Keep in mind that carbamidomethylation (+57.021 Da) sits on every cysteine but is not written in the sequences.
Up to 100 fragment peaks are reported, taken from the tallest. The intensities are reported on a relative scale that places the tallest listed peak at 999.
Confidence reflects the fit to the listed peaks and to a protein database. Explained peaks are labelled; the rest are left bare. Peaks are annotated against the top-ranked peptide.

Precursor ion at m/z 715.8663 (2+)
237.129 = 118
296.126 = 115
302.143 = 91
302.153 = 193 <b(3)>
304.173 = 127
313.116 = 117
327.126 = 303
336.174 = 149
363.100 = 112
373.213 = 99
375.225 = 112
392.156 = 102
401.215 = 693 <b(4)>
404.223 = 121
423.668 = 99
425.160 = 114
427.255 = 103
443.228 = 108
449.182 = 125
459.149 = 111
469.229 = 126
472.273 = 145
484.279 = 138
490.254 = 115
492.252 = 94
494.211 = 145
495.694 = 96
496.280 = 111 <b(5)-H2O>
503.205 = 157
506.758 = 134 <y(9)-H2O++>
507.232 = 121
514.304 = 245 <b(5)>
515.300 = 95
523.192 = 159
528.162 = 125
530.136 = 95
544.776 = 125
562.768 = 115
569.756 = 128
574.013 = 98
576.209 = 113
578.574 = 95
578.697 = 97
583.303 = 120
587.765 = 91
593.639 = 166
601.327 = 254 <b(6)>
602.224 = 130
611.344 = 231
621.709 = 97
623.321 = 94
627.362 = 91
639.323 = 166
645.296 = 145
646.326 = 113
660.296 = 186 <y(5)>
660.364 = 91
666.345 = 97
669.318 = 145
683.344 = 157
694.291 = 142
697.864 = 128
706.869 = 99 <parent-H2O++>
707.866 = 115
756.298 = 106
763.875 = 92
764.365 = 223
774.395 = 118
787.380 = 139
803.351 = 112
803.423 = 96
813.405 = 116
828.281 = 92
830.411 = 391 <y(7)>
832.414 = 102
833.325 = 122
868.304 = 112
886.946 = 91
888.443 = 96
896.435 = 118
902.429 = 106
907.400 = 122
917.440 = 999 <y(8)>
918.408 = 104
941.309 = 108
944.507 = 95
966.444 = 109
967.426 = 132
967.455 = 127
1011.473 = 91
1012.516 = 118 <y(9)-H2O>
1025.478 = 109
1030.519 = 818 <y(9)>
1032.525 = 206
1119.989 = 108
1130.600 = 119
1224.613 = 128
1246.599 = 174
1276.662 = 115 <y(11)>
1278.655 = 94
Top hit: PGFVLSGLECVPR
Confidence: 0.75
Also possible: none of these [0.25]
Observed mass: 1429.718 Da

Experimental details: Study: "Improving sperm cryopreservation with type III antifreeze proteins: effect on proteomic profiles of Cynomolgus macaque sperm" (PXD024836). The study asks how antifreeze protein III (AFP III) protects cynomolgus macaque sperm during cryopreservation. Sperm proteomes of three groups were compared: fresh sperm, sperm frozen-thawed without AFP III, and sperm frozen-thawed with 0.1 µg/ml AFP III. Sample conditions: organism: Macaca fascicularis; material: sperm. The digest was prepared with trypsin. The instrument was timsTOF Pro.